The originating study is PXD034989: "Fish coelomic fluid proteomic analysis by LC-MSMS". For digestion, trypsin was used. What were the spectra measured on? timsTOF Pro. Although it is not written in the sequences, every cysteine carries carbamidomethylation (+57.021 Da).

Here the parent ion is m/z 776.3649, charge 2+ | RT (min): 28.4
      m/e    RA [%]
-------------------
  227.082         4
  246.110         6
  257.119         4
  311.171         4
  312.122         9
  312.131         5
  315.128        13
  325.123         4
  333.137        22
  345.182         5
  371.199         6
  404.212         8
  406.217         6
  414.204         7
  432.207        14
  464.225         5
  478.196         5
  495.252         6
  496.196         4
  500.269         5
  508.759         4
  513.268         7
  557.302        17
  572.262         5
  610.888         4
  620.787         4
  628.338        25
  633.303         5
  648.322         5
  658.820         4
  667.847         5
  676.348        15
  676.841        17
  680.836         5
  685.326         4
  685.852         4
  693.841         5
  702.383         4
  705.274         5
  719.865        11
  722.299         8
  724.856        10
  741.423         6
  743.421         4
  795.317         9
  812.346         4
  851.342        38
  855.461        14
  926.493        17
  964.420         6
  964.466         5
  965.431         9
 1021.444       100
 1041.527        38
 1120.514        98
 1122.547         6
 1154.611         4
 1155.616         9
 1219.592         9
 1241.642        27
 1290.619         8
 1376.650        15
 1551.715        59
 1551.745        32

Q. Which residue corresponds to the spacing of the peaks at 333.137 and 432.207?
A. That is a gap of 99.070, so it matches valine (V) (residue mass 99.068).

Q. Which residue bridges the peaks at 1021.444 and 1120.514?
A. The spacing comes out at 99.070. That corresponds to valine (V), residue mass 99.068.

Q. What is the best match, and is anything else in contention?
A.
#1 SSSAVVGIECHYSR - 99%

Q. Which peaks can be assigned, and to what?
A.
b4-18: 315.128
b4: 333.137
a5: 404.212
b5: 432.207
b6-18: 513.268
y5-17: 705.274
y5: 722.299
y6: 851.342
y7: 964.420
y8: 1021.444
y9: 1120.514
y10: 1219.592
y11: 1290.619
precursor: 1551.715

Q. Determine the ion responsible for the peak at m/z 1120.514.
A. That's y9 at m/z 1120.514, in other words the last 9 residues (VGIECHYSR), charge 1+.